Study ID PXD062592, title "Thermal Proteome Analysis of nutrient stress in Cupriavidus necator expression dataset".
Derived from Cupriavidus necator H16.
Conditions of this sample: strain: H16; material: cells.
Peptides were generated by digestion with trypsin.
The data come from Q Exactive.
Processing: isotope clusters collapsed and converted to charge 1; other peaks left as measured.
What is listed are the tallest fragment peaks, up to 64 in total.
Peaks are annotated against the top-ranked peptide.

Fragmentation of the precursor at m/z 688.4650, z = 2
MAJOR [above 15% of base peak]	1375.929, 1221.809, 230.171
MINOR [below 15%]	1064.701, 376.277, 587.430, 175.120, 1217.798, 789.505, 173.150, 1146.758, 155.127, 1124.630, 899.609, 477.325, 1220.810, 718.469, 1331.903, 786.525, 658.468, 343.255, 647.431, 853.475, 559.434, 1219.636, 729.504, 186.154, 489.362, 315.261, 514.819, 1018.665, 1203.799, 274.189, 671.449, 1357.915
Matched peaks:
* 376.277 = y1
* 477.325 = y2
* 647.431 = y4
* 718.469 = y5
* 789.505 = y6
* 587.430 = b1
* 658.468 = b2
* 729.504 = b3
* 786.525 = b4
* 899.609 = b5
* 559.434 = a1
* 1375.929 = precursor
* 230.171 = intact tag
Matches:
1. [+229.1629]-K[+229.1629]AAGITK[+229.1629] (confidence 0.90)
PTMs: a TMT 6/10/11-plex tag on the N-terminus, a TMT 6/10/11-plex tag on K1 and a TMT 6/10/11-plex tag on K7
Molecular formula: C54[13C]12H117N12[15N]3O15
Share of listed intensity explained: 67%
Bonds covered: 6 of 6
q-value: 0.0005
Protein: Large ribosomal subunit protein uL11 (rplK, Q0K602)
Species: Cupriavidus necator